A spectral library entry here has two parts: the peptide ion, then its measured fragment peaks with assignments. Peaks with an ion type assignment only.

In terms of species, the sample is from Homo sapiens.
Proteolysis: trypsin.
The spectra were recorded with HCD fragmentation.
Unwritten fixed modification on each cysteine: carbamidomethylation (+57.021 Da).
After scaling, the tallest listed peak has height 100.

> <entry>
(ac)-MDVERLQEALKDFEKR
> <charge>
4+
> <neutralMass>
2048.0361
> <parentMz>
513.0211
Ion m/z;RelativeIntensity (%);annotation
102.0551;10;E immonium
104.0531;34;M immonium
120.0807;29;F immonium
146.0632;50;a1
174.0582;29;b1
175.1190;18;y1
289.0839;4;b2
303.2146;14;y2
411.7262;7;y6^2
554.6357;23;y13^3
579.3271;3;y4
587.6600;13;y14^3
587.9909;23;y14^3 iso1
623.8221;4;y10-NH3^2
626.0016;100;y15^3
694.3582;14;y5
822.4406;9;y6
//
ID confidence: 99%